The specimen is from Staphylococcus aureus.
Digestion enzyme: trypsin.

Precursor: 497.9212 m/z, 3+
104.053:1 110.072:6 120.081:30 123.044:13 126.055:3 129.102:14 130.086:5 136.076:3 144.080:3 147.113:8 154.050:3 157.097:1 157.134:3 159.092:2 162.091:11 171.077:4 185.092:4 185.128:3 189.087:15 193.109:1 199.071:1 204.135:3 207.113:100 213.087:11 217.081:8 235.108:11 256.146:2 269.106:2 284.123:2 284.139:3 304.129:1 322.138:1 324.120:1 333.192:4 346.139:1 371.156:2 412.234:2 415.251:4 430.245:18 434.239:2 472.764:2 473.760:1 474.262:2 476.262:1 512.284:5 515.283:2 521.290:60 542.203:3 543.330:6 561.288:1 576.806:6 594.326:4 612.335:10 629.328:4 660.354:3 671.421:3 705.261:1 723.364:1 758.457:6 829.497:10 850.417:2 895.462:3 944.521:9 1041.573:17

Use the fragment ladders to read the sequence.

The neutral mass calculated from the precursor m/z 497.9212 and charge 3+ is 1490.742 Da.

Reading the y ions from the C-terminus, with water plus a proton (19.018) as the start:
y1 147.113: +128.095 = K
y2 333.192: +186.079 = W
y3 430.245: +97.053 = P
y4 543.330: +113.085 = L/I
y5 671.421: +128.091 = K
y6 758.457: +87.036 = S
y7 829.497: +71.040 = A
y8 944.521: +115.024 = D
y9 1041.573: +97.052 = P
From the end of the y ladder to the whole peptide (MH+): 450.18 = a stretch that the mass alone does not identify

b series, N-terminal end first, starting from the mass of a proton (1.007):
b2 235.108: +234.101 = a gap that may be A + Y, or F + S, or H + P (this step gives no order)
b3 322.138: +87.030 = S

Between the cleavages of b 322.138 and y 1041.573, by the precursor mass: 129.05 = E

The steps fix [234.101 Da]SEPDASKLPWK, where a mass stands for residues that they leave open. L stands for leucine or isoleucine, which have the same mass.

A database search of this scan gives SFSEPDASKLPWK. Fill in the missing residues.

234.101 = SF (calculated 234.100)
Its calculated mass is 1490.741 Da, and the precursor gives 1490.742.

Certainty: firm
Explained peaks: 147.113 [y1], 333.192 [y2], 430.245 [y3], 543.330 [y4], 671.421 [y5], 758.457 [y6], 829.497 [y7], 415.251 [y7++], 944.521 [y8], 472.764 [y8++], 1041.573 [y9], 521.290 [y9++], 629.328 [y11++], 235.108 [b2], 322.138 [b3], 129.102 [y1-H2O], 130.086 [y1-NH3], 412.234 [y3-H2O], 512.284 [y9-H2O++], 576.806 [y10-H2O++], 304.129 [b3-H2O], 207.113 [a2], 185.092 [internal-PD-CO], 189.087 [internal-SE-CO], 199.071 [internal-SE-H2O], 213.087 [internal-PD], 217.081 [internal-SE], 256.146 [internal-PW-CO], 284.123 [internal-PDA], 284.139 [internal-PW], 371.156 [internal-PDAS], 612.335 [internal-PDASKL], 120.081 [F immonium], 159.092 [W immonium]